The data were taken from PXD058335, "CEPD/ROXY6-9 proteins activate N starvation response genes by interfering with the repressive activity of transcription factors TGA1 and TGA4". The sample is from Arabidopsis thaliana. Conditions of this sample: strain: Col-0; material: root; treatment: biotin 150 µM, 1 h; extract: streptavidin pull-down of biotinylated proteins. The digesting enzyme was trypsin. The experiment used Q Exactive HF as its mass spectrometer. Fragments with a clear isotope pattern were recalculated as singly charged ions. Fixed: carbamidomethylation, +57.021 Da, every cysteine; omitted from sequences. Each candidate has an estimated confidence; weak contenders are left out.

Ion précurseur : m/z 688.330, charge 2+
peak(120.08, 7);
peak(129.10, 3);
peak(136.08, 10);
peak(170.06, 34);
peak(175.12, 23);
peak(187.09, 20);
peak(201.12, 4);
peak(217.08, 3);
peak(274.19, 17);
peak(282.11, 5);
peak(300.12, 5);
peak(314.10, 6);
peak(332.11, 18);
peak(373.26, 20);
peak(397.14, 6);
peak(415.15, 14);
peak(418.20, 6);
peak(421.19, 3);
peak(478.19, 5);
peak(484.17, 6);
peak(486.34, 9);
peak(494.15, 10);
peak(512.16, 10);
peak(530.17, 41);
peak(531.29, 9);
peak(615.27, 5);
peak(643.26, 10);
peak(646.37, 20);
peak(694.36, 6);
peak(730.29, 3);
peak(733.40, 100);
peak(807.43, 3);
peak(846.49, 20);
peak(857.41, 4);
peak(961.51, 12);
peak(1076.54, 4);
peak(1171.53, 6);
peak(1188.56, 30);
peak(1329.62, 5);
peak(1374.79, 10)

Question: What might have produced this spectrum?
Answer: {"(pyro)-QSTDDISCIVVR": "99%"}

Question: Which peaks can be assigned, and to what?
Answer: 733.40 y6+ | 530.17 b5+ | 175.12 y1+ | 846.49 y7+ | 646.37 y5+ | 373.26 y3+ | 332.11 int TDD | 274.19 y2+ | 415.15 b4+ | 961.51 y8+ | 512.16 b5-H2O+ | 643.26 b6+ | 486.34 y4+ | 314.10 int TDD-H2O | 397.14 b4-H2O+ | 300.12 b3+ | 282.11 b3-H2O+ | 615.27 a6+ | 201.12 int IS | 1076.54 y9+ | 217.08 int TD | 730.29 b7+

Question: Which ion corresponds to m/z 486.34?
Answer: m/z 486.34 corresponds to y4+, i.e. the last 4 residues (IVVR), charge 1+.

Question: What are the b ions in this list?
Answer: b3, b4, b5, b6 and b7.

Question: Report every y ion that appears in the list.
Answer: y1, y2, y3, y4, y5, y6, y7, y8 and y9.

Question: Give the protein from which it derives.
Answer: protein-serine/threonine phosphatase (At2g20630, A0A178VQ14), residues 266 to 277.